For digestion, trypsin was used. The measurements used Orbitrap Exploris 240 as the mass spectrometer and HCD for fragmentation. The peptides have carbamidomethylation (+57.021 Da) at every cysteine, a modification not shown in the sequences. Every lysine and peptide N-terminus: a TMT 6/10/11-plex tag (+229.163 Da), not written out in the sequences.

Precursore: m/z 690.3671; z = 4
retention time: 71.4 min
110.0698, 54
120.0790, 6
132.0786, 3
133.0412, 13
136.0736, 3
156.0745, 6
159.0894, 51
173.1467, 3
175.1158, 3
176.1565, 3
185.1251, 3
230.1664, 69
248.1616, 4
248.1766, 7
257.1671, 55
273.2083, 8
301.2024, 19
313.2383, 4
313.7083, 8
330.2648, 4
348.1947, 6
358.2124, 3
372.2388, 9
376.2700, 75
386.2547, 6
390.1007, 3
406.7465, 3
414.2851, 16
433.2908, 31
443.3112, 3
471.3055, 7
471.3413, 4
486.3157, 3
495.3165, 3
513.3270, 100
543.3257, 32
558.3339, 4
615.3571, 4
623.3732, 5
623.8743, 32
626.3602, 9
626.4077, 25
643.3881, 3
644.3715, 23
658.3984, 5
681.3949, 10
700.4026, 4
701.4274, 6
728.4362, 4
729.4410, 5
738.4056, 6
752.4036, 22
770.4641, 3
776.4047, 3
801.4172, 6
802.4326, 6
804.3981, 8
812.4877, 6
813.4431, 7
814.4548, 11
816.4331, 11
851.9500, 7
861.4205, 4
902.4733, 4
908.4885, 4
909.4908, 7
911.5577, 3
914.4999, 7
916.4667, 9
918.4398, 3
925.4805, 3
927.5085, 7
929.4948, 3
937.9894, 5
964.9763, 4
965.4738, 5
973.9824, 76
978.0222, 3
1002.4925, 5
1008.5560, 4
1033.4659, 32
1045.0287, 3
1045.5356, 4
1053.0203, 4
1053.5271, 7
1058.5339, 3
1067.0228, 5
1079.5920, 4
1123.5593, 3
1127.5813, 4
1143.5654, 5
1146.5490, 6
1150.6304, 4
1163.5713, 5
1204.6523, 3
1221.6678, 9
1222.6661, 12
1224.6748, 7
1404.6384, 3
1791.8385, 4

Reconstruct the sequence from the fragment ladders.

Precursor at m/z 690.3671 and 4+, hence neutral mass 2757.439 Da.

y-ion ladder, read starting at the C-terminus, from H2O plus a proton (19.018):
y1 376.2700: +357.2522 = K(+229.16)
y2 513.3270: +137.0570 = H
y3 626.4077: +113.0807 = L/I
y4 812.4877: +186.0800 = W
y5 927.5085: +115.0208 = D
y7 1127.5813: +200.0728 = maybe A + E; order not shown
MH+ - last y ion: 1630.87 = an unassigned stretch

b ions in order from the N-terminus, measured from a proton (1.007):
b1 301.2024: +300.1951 = A with the terminal +229.16
b2 414.2851: +113.0827 = L/I
b3 543.3257: +129.0406 = E
b4 644.3715: +101.0458 = T
b5 804.3981: +160.0266 = C(+57.02)
b6 861.4205: +57.0224 = G
b7 918.4398: +57.0193 = G
b8 1033.4659: +115.0261 = D
b9 1146.5490: +113.0831 = L/I

Given the precursor mass, the b ion at 1146.5490 and the y ion at 1127.5813 break bonds that are 485.32 apart: maybe K(+229.16) + Q; order not shown

Partial sequence: ALETCGGDL{485.32}{200.0728}DWLHK. Each L may be isoleucine.

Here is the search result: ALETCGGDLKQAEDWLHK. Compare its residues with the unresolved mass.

K(tmt)Q accounts for the 485.32 gap (calc. 485.316).
AE accounts for the 200.0728 gap (calc. 200.080).
Peptide mass: 2757.473 Da (calculated).

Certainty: very strong
Fragment assignments: 376.2700 = y1, 513.3270 = y2, 257.1671 = y2(2+), 626.4077 = y3, 313.7083 = y3(2+), 812.4877 = y4, 406.7465 = y4(2+), 927.5085 = y5, 1127.5813 = y7, 978.0222 = y13(2+), 301.2024 = b1, 414.2851 = b2, 543.3257 = b3, 644.3715 = b4, 804.3981 = b5, 861.4205 = b6, 918.4398 = b7, 1033.4659 = b8, 1146.5490 = b9, 752.4036 = b10(2+), 816.4331 = b11(2+), 851.9500 = b12(2+), 916.4667 = b13(2+), 973.9824 = b14(2+), 1067.0228 = b15(2+), 1123.5593 = b16(2+), 495.3165 = y2-18, 626.3602 = b4-18, 964.9763 = b14-18(2+), 965.4738 = b14-17(2+), 273.2083 = a1, 776.4047 = a5, 390.1007 = internal CGGD, 471.3413 = internal LK, 486.3157 = internal KQ, 643.3881 = internal GDLK, 110.0698 = imm H, 133.0412 = imm C(cam), 159.0894 = imm W, 230.1664 = tag ion